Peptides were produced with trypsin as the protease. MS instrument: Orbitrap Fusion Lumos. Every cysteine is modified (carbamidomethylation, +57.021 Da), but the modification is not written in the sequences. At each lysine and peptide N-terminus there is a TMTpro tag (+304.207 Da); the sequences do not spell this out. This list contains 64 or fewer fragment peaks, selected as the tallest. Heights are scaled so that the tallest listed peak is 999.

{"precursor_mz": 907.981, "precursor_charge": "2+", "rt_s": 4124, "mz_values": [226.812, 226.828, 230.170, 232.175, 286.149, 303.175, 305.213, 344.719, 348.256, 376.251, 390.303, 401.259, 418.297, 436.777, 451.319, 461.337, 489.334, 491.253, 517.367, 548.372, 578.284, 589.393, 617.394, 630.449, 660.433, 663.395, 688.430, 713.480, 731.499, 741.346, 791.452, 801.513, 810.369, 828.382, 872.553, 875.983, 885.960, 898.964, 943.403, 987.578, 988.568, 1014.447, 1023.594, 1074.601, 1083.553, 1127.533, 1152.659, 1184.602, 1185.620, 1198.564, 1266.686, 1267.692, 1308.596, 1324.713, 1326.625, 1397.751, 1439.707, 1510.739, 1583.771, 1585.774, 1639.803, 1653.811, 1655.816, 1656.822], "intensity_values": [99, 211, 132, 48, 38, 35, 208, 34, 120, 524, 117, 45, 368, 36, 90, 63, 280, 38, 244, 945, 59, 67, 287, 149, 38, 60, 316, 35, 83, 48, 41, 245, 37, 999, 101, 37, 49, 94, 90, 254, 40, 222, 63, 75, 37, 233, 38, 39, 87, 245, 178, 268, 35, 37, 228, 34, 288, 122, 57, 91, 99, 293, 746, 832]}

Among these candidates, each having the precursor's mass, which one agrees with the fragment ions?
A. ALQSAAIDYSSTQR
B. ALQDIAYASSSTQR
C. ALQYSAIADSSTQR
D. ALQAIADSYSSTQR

Pick D, ALQAIADSYSSTQR. Looking at matched b and y ions, we get 12 for A, 11 for B, 10 for C and 20 for D.

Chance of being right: 0.99
Ion assignments:
303.175 y2+
491.253 y4+
578.284 y5+
741.346 y6+
828.382 y7+
943.403 y8+
1014.447 y9+
1127.533 y10+
1198.564 y11+
1326.625 y12+
1439.707 y13+
376.251 b1+
489.334 b2+
617.394 b3+
688.430 b4+
801.513 b5+
872.553 b6+
987.578 b7+
1074.601 b8+
1324.713 b10+
286.149 y2-NH3+
810.369 y7-H2O+
348.256 a1+
461.337 a2+
589.393 a3+
660.433 a4+
898.964 parent-H2O++
305.213 tag ion